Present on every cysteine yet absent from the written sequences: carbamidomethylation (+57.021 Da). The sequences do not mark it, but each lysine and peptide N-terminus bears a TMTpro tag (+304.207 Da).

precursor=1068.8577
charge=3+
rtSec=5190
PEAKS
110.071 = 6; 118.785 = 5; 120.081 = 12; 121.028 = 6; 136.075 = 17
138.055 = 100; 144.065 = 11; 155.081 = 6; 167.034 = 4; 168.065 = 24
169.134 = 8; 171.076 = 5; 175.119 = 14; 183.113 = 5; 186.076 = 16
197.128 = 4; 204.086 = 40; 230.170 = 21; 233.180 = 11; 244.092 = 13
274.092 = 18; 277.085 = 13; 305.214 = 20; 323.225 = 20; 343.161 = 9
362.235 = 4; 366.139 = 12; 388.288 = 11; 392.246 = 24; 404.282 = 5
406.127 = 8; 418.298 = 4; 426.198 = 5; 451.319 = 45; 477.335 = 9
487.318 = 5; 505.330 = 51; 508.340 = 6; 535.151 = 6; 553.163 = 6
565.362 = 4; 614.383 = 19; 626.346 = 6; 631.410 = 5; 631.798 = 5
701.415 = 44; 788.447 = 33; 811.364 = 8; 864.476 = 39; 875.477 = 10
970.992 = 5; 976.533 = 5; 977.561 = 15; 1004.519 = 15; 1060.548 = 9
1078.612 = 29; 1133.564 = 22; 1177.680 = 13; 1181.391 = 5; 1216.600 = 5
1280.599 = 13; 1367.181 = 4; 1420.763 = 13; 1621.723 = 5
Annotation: 451.319 -> y1 +K, 614.383 -> y2 +Y, 701.415 -> y3 +S, 864.476 -> y4 +Y, 977.561 -> y5 +L, 1078.612 -> y6 +T, 1177.680 -> y7 +V, 1420.763 -> y9 +DQ, 392.246 -> b1 +S, 505.330 -> b2 +L, 788.447 -> b5 +PGE, 875.477 -> b6 +S, 1004.519 -> b7 +E, 1133.564 -> b8 +E, 1280.599 -> b9 +M(+15.99), 487.318 -> b2-H2O, 1216.600 -> b9-CH4SO, 1621.723 -> b12-CH4SO, 477.335 -> a2, 976.533 -> a7, 155.081 -> int(PG), 244.092 -> int(DQ), 277.085 -> int(EM(+15.99)), 343.161 -> int(VDQ), 406.127 -> int(EEM(+15.99)), 553.163 -> int(EEM(+15.99)M(+15.99)), 136.075 -> imm(Y), 305.214 -> tag ion
Sequence: SLPGESEEM(+15.99)M(+15.99)EEVDQVTLYSYK (very likely, 90%)
Modified residues: oxidation on M9 and oxidation on M10 | Formula: C126[13C]14H220N26[15N]4O50S2 | Matched intensity: 54% | Bond coverage: 15 of 21 | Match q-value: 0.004 | Protein match: Inter-alpha-trypsin inhibitor heavy chain H2 (ITIH2, P19823) | Protein positions: 55-76 | Observed mass: 3203.551 Da

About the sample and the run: The sample is from Homo sapiens. Peptides were generated by digestion with trypsin. Which instrument and fragmentation? Orbitrap Exploris 480 and HCD.